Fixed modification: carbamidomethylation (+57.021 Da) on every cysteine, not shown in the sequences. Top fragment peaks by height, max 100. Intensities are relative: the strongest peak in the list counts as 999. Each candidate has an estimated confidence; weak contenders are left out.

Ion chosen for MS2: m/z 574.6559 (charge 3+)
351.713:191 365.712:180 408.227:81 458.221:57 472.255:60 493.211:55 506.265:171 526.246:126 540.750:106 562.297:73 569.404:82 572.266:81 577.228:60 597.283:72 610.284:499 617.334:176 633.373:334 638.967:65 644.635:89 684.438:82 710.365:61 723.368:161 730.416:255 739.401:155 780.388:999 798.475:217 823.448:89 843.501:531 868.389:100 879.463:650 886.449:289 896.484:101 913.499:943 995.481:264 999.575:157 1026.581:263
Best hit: VKEYIPIVGISDFNK, probability 99%
Modifications: none
Formula: C81H128N18O23
Calculated mass: 1720.9400 Da
Matched intensity: 47%
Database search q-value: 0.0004
Order taken from the database: V1-I5, S11-D12, F13-K15
Explained peaks: 365.712 b6++; 408.227 y3; 610.284 y5; 633.373 b5; 723.368 y6; 730.416 b6; 780.388 y7; 843.501 b7; 879.463 y8

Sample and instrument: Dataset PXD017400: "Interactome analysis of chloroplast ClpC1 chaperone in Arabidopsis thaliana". Sample: Arabidopsis thaliana. Sample conditions: material: rosette leaf, StrepTactin affinity eluate. Digest: trypsin. Acquired on Q Exactive.